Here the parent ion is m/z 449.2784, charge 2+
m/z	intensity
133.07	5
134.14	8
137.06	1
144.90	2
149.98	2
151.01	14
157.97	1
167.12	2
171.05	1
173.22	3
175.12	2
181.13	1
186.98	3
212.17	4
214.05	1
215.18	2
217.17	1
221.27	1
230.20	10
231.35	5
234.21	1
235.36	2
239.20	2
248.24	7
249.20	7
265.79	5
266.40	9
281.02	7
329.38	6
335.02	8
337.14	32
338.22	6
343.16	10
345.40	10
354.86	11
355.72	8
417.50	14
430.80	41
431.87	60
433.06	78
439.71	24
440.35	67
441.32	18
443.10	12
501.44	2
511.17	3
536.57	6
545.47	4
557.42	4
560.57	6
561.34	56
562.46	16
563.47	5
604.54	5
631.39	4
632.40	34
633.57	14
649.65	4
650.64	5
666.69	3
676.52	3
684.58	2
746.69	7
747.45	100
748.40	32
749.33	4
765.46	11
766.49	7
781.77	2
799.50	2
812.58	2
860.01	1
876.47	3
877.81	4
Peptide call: SK[+4.0251]DLLADK[+4.0251] (85%)
PTMs: a SILAC label on K2 and a SILAC label on K8
Formula: C38H60[2H]8N10O14
Calculated monoisotopic mass: 896.5419 Da
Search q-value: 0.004
Species: Homo sapiens
Assignments: {"133.07": "y1-H2O", "134.14": "y1-NH3", "151.01": "y1", "248.24": "y2-H2O", "249.20": "y2-NH3", "337.14": "y3", "440.35": "precursor-H2O^2+", "561.34": "b5", "562.46": "b5 iso1", "632.40": "b6", "633.57": "b6 iso1", "747.45": "b7", "748.40": "b7 iso1"}

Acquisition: The sample was taken from Homo sapiens. Sample conditions: strain: Flp-In T-REx 293; material: cells; time: 3 h induction. The proteins were cleaved with trypsin. The mass spectrometer used for acquisition was LTQ Orbitrap Elite. MS2 resolution: low (0.5 m/z tolerance).